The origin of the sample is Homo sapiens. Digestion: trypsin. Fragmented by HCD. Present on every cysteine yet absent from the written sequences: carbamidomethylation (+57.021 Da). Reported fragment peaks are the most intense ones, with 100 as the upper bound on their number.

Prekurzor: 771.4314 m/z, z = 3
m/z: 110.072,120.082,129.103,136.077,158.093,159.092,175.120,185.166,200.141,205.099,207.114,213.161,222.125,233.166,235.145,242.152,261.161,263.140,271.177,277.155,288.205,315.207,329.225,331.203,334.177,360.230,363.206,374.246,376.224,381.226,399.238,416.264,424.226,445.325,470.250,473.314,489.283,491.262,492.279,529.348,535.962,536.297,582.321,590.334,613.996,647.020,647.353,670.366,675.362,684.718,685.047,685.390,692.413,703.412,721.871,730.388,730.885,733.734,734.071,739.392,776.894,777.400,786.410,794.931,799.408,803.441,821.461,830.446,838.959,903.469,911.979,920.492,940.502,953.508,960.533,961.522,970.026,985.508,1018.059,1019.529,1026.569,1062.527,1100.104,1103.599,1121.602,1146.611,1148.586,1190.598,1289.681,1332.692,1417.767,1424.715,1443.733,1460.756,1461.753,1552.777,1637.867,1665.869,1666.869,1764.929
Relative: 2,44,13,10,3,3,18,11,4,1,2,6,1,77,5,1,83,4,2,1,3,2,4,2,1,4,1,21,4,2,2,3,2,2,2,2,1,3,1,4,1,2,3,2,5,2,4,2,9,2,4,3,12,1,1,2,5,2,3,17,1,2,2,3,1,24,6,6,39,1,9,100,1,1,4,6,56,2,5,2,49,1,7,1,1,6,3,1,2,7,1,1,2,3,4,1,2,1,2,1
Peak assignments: F immonium 120.082, Y immonium 136.077, y_1-NH3 158.093, W immonium 159.092, y_1 175.120, internal-LV-CO 185.166, internal-AK 200.141, internal-LV 213.161, a_2 233.166, internal-VY-CO 235.145, internal-LQ 242.152, b_2 261.161, internal-VY 263.140, y_2-NH3 271.177, internal-YL 277.155, y_2 288.205, internal-VYA 334.177, internal-FLV 360.230, internal-YAK 363.206, b_3 374.246, internal-LVY 376.224, y_3-NH3 399.238, y_3 416.264, b_4 473.314, y_7^2 489.283, internal-YAKQ 491.262, y_4 529.348, y_8^2 582.321, y_14^3 647.020, y_14^3+i 647.353, y_9^2 675.362, y_15^3 684.718, y_15^3+i 685.047, y_5 692.413, y_10-H2O^2 730.388, y_10-NH3^2 730.885, y_16^3 733.734, y_16^3+i 734.071, y_10^2 739.392, y_11-NH3^2 794.931, y_11^2 803.441, y_6 821.461, y_12-NH3^2 830.446, y_12^2 838.959, y_13-NH3^2 911.979, y_13^2 920.492, b_14-NH3^2 940.502, y_7-NH3 960.533, y_14^2 970.026, y_15-NH3^2 1018.059, y_15^2 1026.569, y_16^2 1100.104, y_8-NH3 1146.611, y_9-NH3 1332.692, y_10-NH3 1460.756, y_10-NH3+i 1461.753
ID: LFLVYAKQWWREYLQIR
Assignment confidence: 0.99
Other contenders: none
Modified residues: none | Molecular formula: C114H166N28O24 | Calculated mass: 2311.2630 Da | Error: +4.1 ppm | Intensity explained: 89% | Backbone bonds with an ion: 16 of 16 | Source protein: Centrosomal protein of 76 kDa (CEP76, Q8TAP6) | Residues the ladder does not order: none